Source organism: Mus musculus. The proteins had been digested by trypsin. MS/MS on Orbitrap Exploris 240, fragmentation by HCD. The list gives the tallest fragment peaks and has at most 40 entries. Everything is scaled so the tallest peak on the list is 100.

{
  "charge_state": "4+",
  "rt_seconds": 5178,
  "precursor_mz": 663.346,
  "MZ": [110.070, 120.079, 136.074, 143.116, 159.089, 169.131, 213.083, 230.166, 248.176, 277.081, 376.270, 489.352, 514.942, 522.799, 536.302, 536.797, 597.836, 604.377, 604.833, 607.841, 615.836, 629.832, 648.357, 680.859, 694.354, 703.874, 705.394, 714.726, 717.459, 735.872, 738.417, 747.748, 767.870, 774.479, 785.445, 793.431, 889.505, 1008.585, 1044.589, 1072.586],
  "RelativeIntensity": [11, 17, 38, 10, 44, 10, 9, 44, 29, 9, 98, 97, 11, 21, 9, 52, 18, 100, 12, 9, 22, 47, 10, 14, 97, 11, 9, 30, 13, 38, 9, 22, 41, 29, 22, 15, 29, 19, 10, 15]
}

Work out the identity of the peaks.
376.27,y1 +K(tmt)
489.35,y2 +L
604.38,y3 +D
717.46,y4 +I
774.48,y5 +G
889.51,y6 +D
1072.59,b7
536.80,b7^2
629.83,b8^2 +W
694.35,b9^2 +E
767.87,b10^2 +M(ox)
1008.59,b7-64
1044.59,a7
277.08,internal EM(ox)
159.09,imm W
230.17,intact tag

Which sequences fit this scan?
(tmt)-LREM(ox)SPLWEM(ox)VQDGIDLK(tmt) - firm, 99%